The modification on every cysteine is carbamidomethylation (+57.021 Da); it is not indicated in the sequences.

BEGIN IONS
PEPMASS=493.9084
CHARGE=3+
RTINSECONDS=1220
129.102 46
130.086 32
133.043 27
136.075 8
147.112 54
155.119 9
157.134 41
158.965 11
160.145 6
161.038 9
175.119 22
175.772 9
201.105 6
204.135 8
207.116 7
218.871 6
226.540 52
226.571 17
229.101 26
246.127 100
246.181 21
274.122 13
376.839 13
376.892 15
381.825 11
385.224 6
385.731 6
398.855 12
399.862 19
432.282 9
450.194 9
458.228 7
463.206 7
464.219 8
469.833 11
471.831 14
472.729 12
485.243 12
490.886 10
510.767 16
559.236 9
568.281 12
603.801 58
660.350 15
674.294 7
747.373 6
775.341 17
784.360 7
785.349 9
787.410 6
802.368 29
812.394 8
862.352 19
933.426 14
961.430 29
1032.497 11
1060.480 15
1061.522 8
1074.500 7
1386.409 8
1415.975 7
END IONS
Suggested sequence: CLADSERTDSVVK 0.99
Modified residues: only the fixed ones; Formula: C59H102N18O24S; Monoisotopic mass: 1478.7035 Da; Precursor mass error: -0.1 ppm; Cleavages seen: 7 of 12; From protein: Importin-95 (FOMPIDRAFT_1025098, S8F6Q1); Protein positions: 793-805; Neutral mass: 1478.703 Da; Residues whose order the peaks leave open: S5-D9, S10-V11
Assignments: 129.102 [y1-18]; 130.086 [y1-17]; 133.043 [a1]; 147.112 [y1]; 246.127 [a2]; 246.181 [y2]; 274.122 [b2]; 432.282 [y4]; 510.767 [y9^2+]; 559.236 [b10-18^2+]; 568.281 [y10^2+]; 603.801 [y11^2+]; 660.350 [y12^2+]

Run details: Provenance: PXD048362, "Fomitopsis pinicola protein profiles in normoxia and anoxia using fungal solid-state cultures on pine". This sample is of Fomitopsis pinicola origin. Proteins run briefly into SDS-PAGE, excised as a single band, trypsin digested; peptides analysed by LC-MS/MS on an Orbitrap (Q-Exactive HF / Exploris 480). The peptides result from digestion with trypsin. The peptides were measured on Orbitrap Exploris 480.